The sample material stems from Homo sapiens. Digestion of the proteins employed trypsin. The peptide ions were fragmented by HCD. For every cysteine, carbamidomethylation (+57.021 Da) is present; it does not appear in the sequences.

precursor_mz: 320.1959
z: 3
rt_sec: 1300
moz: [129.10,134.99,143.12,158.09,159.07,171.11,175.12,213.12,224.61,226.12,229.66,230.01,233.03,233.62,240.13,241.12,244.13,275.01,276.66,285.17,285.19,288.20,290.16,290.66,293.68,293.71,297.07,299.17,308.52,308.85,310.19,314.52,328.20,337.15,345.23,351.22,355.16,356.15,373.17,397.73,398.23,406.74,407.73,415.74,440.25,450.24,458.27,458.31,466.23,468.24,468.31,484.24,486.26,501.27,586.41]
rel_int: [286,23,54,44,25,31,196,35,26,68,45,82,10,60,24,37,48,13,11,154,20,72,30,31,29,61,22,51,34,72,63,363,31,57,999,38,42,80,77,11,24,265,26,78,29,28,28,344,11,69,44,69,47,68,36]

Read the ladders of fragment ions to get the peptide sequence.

The precursor m/z of 320.1959 at charge 3+ translates to a neutral mass of 957.566 Da.

Take water plus a proton (19.018) as the start and read the y series from the C-terminus:
y1 175.12: +156.10 = R
y2 288.20: +113.08 = L/I
y3 345.23: +57.03 = G
y4 458.31: +113.08 = L/I
y5 586.41: +128.10 = K
Spacing between the final y ion and MH+: 372.16 = a mass that would fit W + W

b ladder (N-terminus first), start = proton (1.007):
b 373.17: +372.16 = a mass that would fit W + W
b 501.27: +128.10 = K

These singly charged ions give only part of the sequence: <gap 372.16>KLGLR. L stands for leucine or isoleucine, which have the same mass.

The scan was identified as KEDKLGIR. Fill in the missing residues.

372.16: KED, 372.164 by calculation
Total: 957.561 Da calculated, 957.566 Da from the precursor.

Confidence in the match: 99%
Annotation:
y3	345.23
precursor-17(3+)	314.52
y4	458.31
y7-18(2+)	406.74
y1	175.12
b3-17	356.15
y7(2+)	415.74
b3	373.17
y2	288.20
b4-17	484.24
b4	501.27
y5(2+)	293.71
int. LG-28	143.12
b5-17(2+)	299.17
int. DK	244.13
int. EDKL	486.26
y4(2+)	229.66
y1-17	158.09
b3-18	355.16
y6(2+)	351.22
b2-17	241.12
y5	586.41
int. LG	171.11
y3-17	328.20
b2-18	240.13
y5-17(2+)	285.19